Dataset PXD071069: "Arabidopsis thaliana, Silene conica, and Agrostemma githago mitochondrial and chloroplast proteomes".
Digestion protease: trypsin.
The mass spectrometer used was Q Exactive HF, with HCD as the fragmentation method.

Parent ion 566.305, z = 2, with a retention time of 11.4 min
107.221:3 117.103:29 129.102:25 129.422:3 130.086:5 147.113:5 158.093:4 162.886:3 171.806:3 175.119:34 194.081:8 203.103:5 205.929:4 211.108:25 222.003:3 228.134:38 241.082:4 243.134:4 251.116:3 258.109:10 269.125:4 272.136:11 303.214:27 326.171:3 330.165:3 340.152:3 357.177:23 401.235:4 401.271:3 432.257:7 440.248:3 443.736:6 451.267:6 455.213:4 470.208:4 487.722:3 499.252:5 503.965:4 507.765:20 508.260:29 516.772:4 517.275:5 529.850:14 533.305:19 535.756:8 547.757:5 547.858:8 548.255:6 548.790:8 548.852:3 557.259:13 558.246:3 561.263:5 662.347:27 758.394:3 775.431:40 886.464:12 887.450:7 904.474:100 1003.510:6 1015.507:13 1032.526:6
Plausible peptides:
* VQELETEKR | 0.99
Elemental formula: C47H82N14O18
Monoisotopic mass: 1130.5932 Da
Explained intensity: 66%
Bond coverage: 8 of 8
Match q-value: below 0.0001
Precursor neutral mass: 1130.595 Da
Explained peaks: {"158.093": "y1-NH3", "175.119": "y1", "211.108": "b2-NH3", "228.134": "b2", "243.134": "int. EL", "258.109": "int. QE", "303.214": "y2", "340.152": "b3-NH3", "357.177": "b3", "432.257": "y3", "443.736": "y7-H2O(2+)", "507.765": "y8-H2O(2+)", "508.260": "y8-NH3(2+)", "516.772": "y8(2+)", "517.275": "y8(2+) 13C", "533.305": "y4", "662.347": "y5", "775.431": "y6", "886.464": "y7-H2O", "887.450": "y7-NH3", "904.474": "y7", "1015.507": "y8-NH3", "1032.526": "y8"}